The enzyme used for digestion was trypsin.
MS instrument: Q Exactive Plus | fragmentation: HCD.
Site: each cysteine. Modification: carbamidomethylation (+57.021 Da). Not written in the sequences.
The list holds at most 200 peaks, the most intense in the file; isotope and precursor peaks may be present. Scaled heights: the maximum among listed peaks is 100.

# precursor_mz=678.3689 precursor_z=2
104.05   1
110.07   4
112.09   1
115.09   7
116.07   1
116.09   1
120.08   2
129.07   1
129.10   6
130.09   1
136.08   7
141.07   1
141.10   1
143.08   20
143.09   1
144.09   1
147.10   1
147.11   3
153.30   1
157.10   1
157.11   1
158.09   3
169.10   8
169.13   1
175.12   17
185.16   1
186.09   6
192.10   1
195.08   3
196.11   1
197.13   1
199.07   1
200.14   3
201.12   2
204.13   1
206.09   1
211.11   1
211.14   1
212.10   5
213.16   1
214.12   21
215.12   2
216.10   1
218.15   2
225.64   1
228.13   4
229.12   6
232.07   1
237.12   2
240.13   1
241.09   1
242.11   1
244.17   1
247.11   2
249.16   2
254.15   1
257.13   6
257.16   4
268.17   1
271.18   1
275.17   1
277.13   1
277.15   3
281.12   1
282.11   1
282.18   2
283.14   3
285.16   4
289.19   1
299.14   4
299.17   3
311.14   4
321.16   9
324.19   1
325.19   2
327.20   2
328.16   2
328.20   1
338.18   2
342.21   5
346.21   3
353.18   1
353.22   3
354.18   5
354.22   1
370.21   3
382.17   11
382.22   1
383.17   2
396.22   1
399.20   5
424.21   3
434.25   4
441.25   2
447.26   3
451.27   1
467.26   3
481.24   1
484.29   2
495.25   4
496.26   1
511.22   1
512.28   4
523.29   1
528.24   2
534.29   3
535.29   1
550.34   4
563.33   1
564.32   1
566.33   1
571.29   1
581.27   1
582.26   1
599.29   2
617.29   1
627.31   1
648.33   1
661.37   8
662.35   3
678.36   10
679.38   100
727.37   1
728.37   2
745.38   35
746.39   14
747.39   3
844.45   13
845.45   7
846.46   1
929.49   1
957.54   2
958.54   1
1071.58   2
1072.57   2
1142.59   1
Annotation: y1 (147.11), y2 (218.15), y3 (289.19), y4 (346.21), y5 (447.26), y6 (534.29), y7 (648.33), y8 (745.38), y9 (844.45), y10 (957.54), y11 (1071.58), b2 (143.08), b3 (214.12), b4 (285.16), b5 (399.20), b6 (512.28), y1-H2O (129.10), y1-NH3 (130.09), y2-H2O (200.14), y2-NH3 (201.12), y3-H2O (271.18), y4-H2O (328.20), y8-H2O (727.37), b3-H2O (196.11), b5-NH3 (382.17), b6-NH3 (495.25), a2 (115.09), a4 (257.16), a6 (484.29), precursor^2 (678.36), int(GA) (129.07), int(AN-CO) (158.09), int(VP-CO) (169.13), int(IV-CO) (185.16), int(AN) (186.09), int(VP) (197.13), int(PN) (212.10), int(IV) (213.16), int(NI) (228.13), int(AAN) (257.13), int(PNS-H2O) (281.12), int(PNS) (299.14), int(ANI) (299.17), int(NIV) (327.20), int(AAAN) (328.16), int(AANI) (370.21), int(PNSTGA) (528.24), a2 isotope (116.09), b2 isotope (144.09), b3 isotope (215.12), b5-NH3 isotope (383.17), b6-NH3 isotope (496.26), y6 isotope (535.29), y8 isotope (746.39), y8 2nd isotope (747.39), y9 isotope (845.45), y9 2nd isotope (846.46), y10 isotope (958.54)
First choice: AAAANIVPNSTGAAK
ID confidence: 99%
PTMs: none; Elemental formula: C57H98N18O20; Mass error: +2.0 ppm; Intensity explained: 49%; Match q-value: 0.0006; Neutral mass: 1354.723 Da; Stretches of unproven order: none